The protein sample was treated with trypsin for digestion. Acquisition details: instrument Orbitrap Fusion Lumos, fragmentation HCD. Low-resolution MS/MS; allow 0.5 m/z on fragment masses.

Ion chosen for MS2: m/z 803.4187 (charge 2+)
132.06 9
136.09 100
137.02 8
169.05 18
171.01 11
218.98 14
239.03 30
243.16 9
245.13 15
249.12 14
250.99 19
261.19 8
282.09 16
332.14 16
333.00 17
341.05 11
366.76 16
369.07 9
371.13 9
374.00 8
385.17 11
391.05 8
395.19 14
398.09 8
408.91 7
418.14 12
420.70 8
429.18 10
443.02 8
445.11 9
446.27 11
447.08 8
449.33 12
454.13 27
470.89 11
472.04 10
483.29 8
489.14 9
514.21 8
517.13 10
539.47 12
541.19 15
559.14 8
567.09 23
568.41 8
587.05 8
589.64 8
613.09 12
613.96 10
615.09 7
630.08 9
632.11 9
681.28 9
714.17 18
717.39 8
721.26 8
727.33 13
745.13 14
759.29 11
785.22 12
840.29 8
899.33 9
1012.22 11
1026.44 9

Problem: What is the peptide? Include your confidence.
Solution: GDPALIM[Oxidation]ANLADYLI [near certain]

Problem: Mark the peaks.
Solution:
ion	m/z
y1	132.06
immonium Y	136.09
y2	245.13
b4	341.05
b5	454.13
b6	567.09
b7	714.17
b8	785.22
b9	899.33
b10	1012.22

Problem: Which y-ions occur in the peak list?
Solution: y1 and y2.

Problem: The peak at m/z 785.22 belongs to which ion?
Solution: The peak at m/z 785.22 is b8: the first 8 residues (GDPALIMA), charge 1+.